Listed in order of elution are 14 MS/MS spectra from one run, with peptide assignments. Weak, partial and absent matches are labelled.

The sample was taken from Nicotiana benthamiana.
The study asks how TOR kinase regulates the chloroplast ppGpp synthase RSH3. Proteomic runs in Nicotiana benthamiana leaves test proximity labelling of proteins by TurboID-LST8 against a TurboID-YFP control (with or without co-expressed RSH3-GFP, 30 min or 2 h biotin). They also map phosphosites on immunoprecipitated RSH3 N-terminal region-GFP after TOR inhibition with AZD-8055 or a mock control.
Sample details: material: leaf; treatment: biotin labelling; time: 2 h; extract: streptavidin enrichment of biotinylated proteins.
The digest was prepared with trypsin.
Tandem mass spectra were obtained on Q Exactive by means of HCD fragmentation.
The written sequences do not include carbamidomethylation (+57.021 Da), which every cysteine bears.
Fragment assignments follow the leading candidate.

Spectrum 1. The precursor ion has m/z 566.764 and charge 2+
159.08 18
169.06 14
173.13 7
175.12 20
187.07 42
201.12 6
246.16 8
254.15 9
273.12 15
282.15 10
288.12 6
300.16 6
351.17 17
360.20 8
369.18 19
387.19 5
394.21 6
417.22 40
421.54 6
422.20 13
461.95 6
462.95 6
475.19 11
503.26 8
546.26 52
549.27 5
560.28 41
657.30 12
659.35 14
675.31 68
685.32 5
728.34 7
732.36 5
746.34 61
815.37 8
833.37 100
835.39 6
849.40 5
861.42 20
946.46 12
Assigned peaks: nothing assigned
Peptide call: unidentified

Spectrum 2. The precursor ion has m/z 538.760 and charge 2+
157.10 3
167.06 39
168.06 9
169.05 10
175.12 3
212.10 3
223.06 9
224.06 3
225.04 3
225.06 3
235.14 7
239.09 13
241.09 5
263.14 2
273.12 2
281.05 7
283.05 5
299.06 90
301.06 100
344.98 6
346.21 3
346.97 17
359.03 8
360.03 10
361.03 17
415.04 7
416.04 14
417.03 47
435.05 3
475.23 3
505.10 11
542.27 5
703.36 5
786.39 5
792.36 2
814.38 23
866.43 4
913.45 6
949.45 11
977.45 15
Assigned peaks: nothing assigned
Peptide call: unassigned

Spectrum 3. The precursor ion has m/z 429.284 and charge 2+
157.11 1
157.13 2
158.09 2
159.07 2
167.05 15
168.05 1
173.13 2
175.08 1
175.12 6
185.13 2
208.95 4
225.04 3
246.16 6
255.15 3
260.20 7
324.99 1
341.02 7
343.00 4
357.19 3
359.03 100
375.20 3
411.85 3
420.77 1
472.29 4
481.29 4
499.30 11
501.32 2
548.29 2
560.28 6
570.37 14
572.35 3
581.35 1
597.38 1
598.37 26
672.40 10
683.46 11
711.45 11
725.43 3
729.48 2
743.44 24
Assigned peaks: nothing assigned
Peptide call: none found

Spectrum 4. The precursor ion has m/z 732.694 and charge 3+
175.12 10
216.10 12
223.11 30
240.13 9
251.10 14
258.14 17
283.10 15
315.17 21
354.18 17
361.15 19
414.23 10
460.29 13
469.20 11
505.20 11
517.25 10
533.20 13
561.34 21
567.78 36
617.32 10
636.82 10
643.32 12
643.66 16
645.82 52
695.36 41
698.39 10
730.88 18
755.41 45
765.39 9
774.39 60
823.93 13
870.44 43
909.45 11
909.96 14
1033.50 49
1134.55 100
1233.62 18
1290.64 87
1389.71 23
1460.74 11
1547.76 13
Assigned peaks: nothing assigned
Peptide call: none found

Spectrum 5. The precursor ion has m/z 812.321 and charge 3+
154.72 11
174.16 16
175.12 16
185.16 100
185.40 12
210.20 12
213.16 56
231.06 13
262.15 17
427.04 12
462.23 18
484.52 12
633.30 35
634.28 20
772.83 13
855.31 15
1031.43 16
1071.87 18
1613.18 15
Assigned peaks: nothing assigned
Peptide call: unassigned

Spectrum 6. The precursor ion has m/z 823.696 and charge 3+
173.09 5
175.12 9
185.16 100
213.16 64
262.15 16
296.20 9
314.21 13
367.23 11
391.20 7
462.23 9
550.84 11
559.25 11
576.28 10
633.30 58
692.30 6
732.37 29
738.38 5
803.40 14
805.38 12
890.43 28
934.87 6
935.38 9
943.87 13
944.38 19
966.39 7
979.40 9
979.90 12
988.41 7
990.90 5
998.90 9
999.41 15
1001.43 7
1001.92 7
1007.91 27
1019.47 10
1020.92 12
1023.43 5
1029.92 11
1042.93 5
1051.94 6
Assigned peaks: nothing assigned
Peptide call: unidentified

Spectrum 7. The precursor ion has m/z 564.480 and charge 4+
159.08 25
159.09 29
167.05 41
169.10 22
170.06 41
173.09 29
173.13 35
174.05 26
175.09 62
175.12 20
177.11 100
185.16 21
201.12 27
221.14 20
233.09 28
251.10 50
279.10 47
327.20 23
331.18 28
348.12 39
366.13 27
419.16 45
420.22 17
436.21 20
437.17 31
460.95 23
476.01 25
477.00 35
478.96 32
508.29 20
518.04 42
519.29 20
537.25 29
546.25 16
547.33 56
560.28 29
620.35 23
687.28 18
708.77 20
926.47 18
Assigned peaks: nothing assigned
Peptide call: none found

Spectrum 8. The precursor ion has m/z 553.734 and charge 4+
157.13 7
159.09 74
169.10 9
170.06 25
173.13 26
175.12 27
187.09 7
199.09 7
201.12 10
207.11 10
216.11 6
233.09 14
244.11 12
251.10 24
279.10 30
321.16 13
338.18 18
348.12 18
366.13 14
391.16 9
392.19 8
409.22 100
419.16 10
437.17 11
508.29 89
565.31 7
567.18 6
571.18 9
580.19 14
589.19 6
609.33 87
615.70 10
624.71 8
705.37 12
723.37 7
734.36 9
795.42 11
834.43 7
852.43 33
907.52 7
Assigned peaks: nothing assigned
Peptide call: not identified

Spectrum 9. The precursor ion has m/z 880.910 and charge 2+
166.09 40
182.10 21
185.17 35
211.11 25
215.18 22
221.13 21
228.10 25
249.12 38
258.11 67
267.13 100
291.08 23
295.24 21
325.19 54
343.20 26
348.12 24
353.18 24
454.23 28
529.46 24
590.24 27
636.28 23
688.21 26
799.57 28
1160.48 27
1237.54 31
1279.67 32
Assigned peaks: nothing assigned
Peptide call: no confident match

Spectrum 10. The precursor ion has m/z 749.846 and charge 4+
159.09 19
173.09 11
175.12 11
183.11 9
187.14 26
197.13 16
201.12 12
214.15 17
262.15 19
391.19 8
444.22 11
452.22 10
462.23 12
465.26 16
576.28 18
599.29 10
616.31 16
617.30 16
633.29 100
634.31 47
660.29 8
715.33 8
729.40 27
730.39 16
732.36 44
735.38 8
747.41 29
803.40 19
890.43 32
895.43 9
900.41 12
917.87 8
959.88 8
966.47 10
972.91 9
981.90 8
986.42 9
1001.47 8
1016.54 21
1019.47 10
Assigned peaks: nothing assigned
Peptide call: unknown

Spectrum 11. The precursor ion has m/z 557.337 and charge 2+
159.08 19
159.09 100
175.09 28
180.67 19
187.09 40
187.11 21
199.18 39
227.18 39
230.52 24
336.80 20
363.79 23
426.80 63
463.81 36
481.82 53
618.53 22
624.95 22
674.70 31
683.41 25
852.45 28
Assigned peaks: nothing assigned
Peptide call: unidentified

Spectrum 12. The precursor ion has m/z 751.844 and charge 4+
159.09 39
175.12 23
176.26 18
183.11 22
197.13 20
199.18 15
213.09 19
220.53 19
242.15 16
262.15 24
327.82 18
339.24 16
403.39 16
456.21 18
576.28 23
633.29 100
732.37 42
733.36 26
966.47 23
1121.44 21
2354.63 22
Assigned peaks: nothing assigned
Peptide call: no confident match

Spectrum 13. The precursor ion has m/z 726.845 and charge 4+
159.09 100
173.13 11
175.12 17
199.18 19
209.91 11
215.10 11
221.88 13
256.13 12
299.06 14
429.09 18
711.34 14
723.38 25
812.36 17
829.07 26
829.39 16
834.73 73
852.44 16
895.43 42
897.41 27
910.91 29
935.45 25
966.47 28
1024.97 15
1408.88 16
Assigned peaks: nothing assigned
Peptide call: no reliable match

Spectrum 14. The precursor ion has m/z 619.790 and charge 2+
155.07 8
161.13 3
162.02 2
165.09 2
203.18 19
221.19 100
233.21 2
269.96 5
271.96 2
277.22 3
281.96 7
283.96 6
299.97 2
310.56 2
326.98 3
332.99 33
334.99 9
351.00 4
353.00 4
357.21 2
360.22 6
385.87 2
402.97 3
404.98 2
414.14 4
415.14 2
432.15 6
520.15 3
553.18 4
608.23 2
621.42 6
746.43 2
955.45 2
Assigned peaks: nothing assigned
Peptide call: none found